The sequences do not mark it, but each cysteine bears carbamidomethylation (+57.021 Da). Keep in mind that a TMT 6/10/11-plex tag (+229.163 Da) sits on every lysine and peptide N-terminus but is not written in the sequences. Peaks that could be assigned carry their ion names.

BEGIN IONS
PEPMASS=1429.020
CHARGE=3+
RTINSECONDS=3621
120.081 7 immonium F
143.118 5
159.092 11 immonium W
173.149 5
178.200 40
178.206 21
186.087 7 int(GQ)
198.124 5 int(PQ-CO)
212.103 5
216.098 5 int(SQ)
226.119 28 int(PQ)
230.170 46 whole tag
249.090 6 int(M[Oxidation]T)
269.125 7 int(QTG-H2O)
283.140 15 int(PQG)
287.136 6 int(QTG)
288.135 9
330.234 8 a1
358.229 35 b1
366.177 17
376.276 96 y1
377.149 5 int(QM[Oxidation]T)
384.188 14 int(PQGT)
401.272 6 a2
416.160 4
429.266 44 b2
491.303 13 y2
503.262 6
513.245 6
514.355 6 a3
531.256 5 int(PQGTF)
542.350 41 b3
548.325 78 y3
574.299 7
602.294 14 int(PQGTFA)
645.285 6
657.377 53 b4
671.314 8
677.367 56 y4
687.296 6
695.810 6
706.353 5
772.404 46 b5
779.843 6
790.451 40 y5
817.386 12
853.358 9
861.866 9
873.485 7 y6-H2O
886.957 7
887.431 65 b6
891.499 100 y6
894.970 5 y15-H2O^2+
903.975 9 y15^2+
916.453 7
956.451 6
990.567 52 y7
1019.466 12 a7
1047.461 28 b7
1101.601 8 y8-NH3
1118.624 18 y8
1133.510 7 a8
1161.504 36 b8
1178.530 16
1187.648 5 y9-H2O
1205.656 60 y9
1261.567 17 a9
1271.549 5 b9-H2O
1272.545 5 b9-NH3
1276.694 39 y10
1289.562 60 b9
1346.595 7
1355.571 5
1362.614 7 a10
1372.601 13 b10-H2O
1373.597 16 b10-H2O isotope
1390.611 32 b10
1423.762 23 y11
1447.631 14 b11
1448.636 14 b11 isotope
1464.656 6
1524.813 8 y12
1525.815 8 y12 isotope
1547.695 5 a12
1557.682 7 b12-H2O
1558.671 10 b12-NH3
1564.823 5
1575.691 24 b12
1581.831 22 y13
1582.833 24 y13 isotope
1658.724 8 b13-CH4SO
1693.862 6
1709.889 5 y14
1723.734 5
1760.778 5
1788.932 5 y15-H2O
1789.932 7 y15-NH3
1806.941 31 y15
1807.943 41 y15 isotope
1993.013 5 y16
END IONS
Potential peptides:
#1 QAIDDDCNQTGQM[Oxidation]TAGLLDWPQGTFASQVTLEGDK | 99%
PTMs: oxidation on M13; Monoisotopic mass: 4284.0357 Da; Intensity explained: 86%; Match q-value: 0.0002; Observed mass: 4284.038 Da; Residues the ladder does not order: M13-D19

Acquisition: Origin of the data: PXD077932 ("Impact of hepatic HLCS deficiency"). Sample species: Mus musculus. Sample conditions: run type: fraction series; material: liver; genotype: Hlcs floxed; time: 24 h fasted; tmt mix: eGFP-injected control and iCre-injected Hlcs liver knockout; fraction: 1. Digested with trypsin. The mass spectrometer used was Orbitrap Fusion Lumos, with HCD as the fragmentation method.